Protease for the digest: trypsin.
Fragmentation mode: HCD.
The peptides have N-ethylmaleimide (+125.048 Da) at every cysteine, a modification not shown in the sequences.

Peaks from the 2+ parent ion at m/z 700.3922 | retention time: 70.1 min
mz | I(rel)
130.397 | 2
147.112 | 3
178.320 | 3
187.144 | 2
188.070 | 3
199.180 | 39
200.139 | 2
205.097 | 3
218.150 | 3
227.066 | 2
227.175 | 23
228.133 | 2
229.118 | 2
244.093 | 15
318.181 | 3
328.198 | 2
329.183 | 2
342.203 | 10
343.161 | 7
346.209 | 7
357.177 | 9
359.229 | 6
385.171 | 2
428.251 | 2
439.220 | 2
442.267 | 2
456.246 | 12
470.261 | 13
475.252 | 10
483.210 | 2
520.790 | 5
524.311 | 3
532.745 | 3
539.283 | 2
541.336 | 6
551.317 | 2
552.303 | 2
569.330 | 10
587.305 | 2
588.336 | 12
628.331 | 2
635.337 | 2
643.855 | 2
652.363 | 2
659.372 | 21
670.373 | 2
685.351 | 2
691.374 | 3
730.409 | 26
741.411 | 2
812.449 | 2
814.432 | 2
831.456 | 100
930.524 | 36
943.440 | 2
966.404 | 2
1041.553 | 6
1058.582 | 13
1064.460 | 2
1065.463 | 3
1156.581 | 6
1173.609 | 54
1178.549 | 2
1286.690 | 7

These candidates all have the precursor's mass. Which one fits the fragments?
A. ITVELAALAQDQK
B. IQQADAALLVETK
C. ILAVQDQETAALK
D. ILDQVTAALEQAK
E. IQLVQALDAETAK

Answer: D

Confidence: 99%
Peak assignments:
831.456  y8
1173.609  y11
199.180  a2
930.524  y9
730.409  y7
227.175  b2
659.372  y6
244.093  DQ internal
470.261  b4
1058.582  y10
456.246  LDQV internal
588.336  y5
475.252  y4
342.203  b3
569.330  b5
357.177  LDQ internal
343.161  DQV internal
346.209  y3
1286.690  y12
541.336  a5
1041.553  y10-NH3
1156.581  y11-NH3
520.790  y10-H2O 2+
218.150  y2
147.112  y1
670.373  b6
652.363  b6-H2O
229.118  LD internal
329.183  y3-NH3
741.411  b7
812.449  b8
551.317  b5-H2O
228.133  QV internal
587.305  y11 2+
328.198  y3-H2O
635.337  y12-NH3 2+
814.432  y8-NH3
200.139  y2-H2O
552.303  b5-NH3
643.855  y12 2+
442.267  a4